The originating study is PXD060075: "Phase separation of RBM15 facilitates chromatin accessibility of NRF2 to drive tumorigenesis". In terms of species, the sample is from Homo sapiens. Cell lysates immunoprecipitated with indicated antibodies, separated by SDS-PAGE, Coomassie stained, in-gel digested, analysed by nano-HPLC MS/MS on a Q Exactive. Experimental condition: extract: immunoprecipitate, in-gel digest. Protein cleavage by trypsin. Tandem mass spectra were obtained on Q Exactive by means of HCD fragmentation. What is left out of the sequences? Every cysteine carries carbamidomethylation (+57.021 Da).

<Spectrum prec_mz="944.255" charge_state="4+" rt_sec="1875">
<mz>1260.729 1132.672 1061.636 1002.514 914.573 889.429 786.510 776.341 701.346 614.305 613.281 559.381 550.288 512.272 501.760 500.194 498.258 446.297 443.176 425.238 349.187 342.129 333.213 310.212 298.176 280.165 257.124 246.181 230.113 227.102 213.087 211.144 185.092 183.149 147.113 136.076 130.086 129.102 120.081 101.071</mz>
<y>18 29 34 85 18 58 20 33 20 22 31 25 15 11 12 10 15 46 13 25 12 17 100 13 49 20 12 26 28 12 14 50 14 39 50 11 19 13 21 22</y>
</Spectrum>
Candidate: DPETGLYLLPLSSTQSPLVDSATQQAFQNLLLSVK - 99%
Modified residues: none
Explained intensity: 92%
Bond coverage: 18 of 34
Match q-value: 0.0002
From protein: Epiplakin (EPPK1, P58107)
Protein positions: 788-822
Protein's organism: Homo sapiens
Peaks accounted for:
101.071,imm Q
120.081,imm F
129.102,y1-H2O
130.086,y1-NH3
136.076,imm Y
147.113,y1
183.149,internal-LP-CO
185.092,a2
211.144,internal-LP
213.087,b2
227.102,internal-PE
230.113,internal-TQ
246.181,y2
257.124,internal-QQ
280.165,internal-PLS-H2O
298.176,internal-PLS
310.212,internal-PLV
333.213,y3
342.129,b3
425.238,internal-PLVD
443.176,b4
446.297,y4
498.258,internal-PETGL
500.194,b5
512.272,internal-PLVDS
559.381,y5
613.281,b6
776.341,b7
786.510,y7
889.429,b8
914.573,y8
1002.514,b9
1061.636,y9
1132.672,y10
1260.729,y11